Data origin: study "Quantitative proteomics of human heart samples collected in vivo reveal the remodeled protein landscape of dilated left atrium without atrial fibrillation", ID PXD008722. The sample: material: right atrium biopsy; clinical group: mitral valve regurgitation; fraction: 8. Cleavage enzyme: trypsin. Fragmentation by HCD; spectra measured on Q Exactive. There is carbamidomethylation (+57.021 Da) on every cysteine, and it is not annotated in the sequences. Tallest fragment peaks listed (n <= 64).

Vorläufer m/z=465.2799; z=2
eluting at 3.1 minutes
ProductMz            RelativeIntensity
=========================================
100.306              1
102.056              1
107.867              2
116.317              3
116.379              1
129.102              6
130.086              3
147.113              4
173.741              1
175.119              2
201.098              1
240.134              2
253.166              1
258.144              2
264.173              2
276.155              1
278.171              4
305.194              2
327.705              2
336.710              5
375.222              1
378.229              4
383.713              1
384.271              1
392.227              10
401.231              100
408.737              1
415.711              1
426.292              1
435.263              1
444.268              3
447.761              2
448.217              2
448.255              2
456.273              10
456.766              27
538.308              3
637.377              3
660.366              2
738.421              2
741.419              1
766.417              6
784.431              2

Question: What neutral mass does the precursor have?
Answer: From (m/z − 1.00728) × 2 we get 928.545 Da.

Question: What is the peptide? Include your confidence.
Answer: LRREVEK
P(correct): 99%
Also possible: none

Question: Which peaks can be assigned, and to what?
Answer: 102.06 is immonium E, 129.10 is y1-H2O, 130.09 is y1-NH3, 147.11 is y1, 253.17 is b2-NH3, 258.14 is y2-H2O, 276.16 is y2, 278.17 is b4^2, 327.71 is b5^2, 375.22 is y3, 383.71 is b6-NH3^2, 392.23 is b6^2, 408.74 is y6^2, 426.29 is b3, 456.27 is parent-H2O^2, 456.77 is parent-NH3^2, 538.31 is b4-NH3, 637.38 is b5-NH3, 660.37 is y5, 766.42 is b6-NH3

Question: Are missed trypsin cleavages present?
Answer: 2, namely after R2 and R3.

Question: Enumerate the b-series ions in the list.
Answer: b3, b4, b5 and b6.

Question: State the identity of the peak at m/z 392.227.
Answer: Peak m/z 392.227 -> b6^2: the first 6 residues (LRREVE), charge 2+.